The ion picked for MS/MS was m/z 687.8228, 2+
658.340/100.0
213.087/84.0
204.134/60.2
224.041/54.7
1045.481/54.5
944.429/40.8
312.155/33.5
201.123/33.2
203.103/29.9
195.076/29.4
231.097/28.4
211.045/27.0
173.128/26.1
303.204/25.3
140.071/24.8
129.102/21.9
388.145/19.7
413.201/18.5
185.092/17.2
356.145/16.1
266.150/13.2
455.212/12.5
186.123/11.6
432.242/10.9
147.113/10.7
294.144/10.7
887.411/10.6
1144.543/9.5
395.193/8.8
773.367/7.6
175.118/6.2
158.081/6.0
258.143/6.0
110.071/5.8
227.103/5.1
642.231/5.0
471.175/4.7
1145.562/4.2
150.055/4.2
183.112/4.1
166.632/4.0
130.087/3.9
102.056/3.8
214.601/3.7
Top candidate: ETVTGNDPEEVGK (very strong)
Monoisotopic mass: 1373.6311 Da | Bond coverage: 10 of 12 | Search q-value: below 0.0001 | Protein's organism: Bacillus subtilis | Precursor neutral mass: 1373.631 Da
What each peak is: a1 at 102.056, y1-H2O at 129.102, y1-NH3 at 130.087, y1 at 147.113, TV-CO internal at 173.128, TV-H2O internal at 183.112, y2-H2O at 186.123, TV internal at 201.123, a2 at 203.103, y2 at 204.134, b2-H2O at 213.087, PE internal at 227.103, b2 at 231.097, VTG internal at 258.143, y3 at 303.204, b3-H2O at 312.155, PEE internal at 356.145, TGND internal at 388.145, b4-H2O at 413.201, y4 at 432.242, PEEV internal at 455.212, DPEE internal at 471.175, y6 at 658.340, y7 at 773.367, y8 at 887.411, y9 at 944.429, y10 at 1045.481, y11 at 1144.543

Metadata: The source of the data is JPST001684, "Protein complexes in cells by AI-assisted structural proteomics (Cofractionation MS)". Sample origin: Bacillus subtilis subsp. subtilis str. 168. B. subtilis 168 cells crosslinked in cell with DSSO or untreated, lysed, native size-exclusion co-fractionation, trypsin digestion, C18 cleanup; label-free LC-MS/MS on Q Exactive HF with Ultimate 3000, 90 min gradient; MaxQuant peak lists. Conditions of this sample: strain: 168. Protease used: trypsin.